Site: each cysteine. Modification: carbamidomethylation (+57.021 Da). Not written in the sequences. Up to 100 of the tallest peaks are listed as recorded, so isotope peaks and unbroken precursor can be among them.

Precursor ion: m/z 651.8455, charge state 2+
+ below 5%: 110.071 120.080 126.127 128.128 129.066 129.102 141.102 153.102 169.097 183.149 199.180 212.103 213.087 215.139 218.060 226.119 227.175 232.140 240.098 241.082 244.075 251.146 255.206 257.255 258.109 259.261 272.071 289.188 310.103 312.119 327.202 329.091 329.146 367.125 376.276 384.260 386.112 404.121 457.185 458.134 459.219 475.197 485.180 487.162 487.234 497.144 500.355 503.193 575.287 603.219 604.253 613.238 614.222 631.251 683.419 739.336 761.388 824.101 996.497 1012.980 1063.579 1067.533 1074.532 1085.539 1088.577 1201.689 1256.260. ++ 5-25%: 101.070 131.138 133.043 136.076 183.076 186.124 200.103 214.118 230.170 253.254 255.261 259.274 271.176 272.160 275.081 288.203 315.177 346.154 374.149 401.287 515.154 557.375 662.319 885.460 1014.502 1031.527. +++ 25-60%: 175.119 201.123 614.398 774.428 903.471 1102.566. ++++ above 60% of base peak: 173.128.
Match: SIAQECGGVIIR [confident]
Modified residues: only the fixed ones | Chemical formula: C54H95N17O18S | Monoisotopic mass: 1301.6762 Da | Precursor error: +0.2 ppm | Intensity explained: 66% | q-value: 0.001 | Precursor neutral mass: 1301.676 Da
Fragment annotation: 173.128: a_2, 903.471: y_8, 774.428: y_7, 175.119: y_1, 614.398: y_6, 1102.566: y_10, 201.123: b_2, 1014.502: y_9-NH3, 200.103: int(AQ), 1031.527: y_9, 275.081: int(CGG), 557.375: y_5, 374.149: int(CGGV), 101.070: immonium Q, 214.118: int(GGV), 401.287: y_3, 133.043: immonium C(cam), 288.203: y_2, 885.460: y_8-H2O, 271.176: y_2-NH3, 272.160: b_3, 404.121: int(ECGG), 384.260: y_3-NH3, 258.109: int(QE), 1085.539: y_10-NH3, 327.202: int(GGVI), 329.146: int(AQE), 500.355: y_4, 227.175: int(II), 218.060: int(CG), 199.180: int(II-CO), 240.098: int(QE-H2O)

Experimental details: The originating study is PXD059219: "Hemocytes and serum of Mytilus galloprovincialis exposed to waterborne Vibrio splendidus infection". Species sampled: Mytilus galloprovincialis. Sample details: run type: fraction series; material: hemocytes; tmt mix: 5 control and 5 Vibrio splendidus infected pools; fraction: high pH fraction 1. Enzyme used for proteolysis: trypsin. Measurements were performed with LTQ Orbitrap Elite as the instrument.